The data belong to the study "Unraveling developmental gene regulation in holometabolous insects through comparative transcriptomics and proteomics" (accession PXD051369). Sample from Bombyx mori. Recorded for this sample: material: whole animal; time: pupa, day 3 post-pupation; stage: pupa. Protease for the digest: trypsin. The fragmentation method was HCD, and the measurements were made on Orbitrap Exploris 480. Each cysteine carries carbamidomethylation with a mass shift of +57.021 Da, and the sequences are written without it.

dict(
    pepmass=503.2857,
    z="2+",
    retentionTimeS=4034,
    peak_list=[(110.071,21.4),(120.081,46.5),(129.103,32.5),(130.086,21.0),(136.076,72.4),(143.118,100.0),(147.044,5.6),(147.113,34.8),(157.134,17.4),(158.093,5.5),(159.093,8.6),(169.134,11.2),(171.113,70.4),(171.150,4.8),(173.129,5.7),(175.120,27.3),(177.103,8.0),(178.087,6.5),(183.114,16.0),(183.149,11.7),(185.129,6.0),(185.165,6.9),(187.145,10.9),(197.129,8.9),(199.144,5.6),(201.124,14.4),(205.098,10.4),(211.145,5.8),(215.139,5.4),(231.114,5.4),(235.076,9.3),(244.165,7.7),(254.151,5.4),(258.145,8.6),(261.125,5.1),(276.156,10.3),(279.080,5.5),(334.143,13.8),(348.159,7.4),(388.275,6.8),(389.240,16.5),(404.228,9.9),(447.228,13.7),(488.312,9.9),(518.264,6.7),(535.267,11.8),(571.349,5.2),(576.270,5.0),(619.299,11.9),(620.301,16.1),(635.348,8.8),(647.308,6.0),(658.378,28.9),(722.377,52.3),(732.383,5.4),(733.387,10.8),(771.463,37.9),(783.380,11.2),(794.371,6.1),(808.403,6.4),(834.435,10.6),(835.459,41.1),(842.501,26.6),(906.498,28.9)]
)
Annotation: {"y1 +K": 147.113, "y2 +E": 276.156, "y3 +L": 389.240, "y4 +V": 488.312, "y5 +M[Oxidation]": 635.348, "y6 +S": 722.377, "y7 +L": 835.459, "y8 +A": 906.498, "b2 +VA": 171.113, "b5 +LSM[Oxidation]": 518.264, "y1-H2O": 129.103, "y1-NH3": 130.086, "y2-H2O": 258.145, "y5-CH4SO": 571.349, "y6-CH4SO": 658.378, "y7-CH4SO": 771.463, "y8-CH4SO": 842.501, "a2": 143.118, "int SM[Oxidation]V": 334.143, "int LSM[Oxidation]": 348.159, "int LSM[Oxidation]V": 447.228}
Sequence: VALSM[Oxidation]VLEK, almost certain, 99%
Calculated monoisotopic mass: 1004.5576 Da
Bonds covered: 8 of 8
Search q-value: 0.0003
Protein: Aminopeptidase (101743240, I3VR81)
Precursor neutral mass: 1004.557 Da
Residues whose order the peaks leave open: none